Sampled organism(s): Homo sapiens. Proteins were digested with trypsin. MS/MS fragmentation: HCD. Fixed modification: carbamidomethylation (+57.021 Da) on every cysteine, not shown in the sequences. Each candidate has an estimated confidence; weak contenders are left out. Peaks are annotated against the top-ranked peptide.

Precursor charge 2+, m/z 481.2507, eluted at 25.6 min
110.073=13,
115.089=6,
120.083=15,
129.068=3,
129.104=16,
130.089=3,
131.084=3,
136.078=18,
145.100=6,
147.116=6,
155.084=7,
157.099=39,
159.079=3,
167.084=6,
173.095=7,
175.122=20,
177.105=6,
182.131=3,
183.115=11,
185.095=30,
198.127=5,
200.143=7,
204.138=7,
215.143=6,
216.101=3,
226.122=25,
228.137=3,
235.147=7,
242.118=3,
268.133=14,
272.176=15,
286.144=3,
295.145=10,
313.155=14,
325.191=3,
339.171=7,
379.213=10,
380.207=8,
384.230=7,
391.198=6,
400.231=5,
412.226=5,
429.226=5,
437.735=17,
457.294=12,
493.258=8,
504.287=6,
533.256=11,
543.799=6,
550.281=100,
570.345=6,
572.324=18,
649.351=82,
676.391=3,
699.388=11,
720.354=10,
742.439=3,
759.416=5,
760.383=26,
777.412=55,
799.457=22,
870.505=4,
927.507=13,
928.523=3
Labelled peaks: Imm-F = 120.08, a2 = 157.10, b2-H2O = 167.08, y1 = 175.12, b2 = 185.10, internal-PQ-CO = 198.13, internal-QV-CO = 200.14, internal-PQ = 226.12, internal-QV = 228.14, b3-H2O = 295.15, b3 = 313.16, internal-PQV = 325.19, y3 = 379.21, a4 = 384.23, b4 = 412.23, y8-NH3²⁺ = 429.23, y8²⁺ = 437.74, y4 = 493.26, y5-NH3 = 533.26, y5 = 550.28, y6 = 649.35, y7-NH3 = 760.38, y7 = 777.41
Candidate sequences:
1. SPQVGNGFR (prob. 0.99)
PTMs: none | Calculated monoisotopic mass: 960.4777 Da | Precursor mass error: +9.5 ppm | Intensity explained: 62% | Organism: Homo sapiens | Stretches of unproven order: G7-F8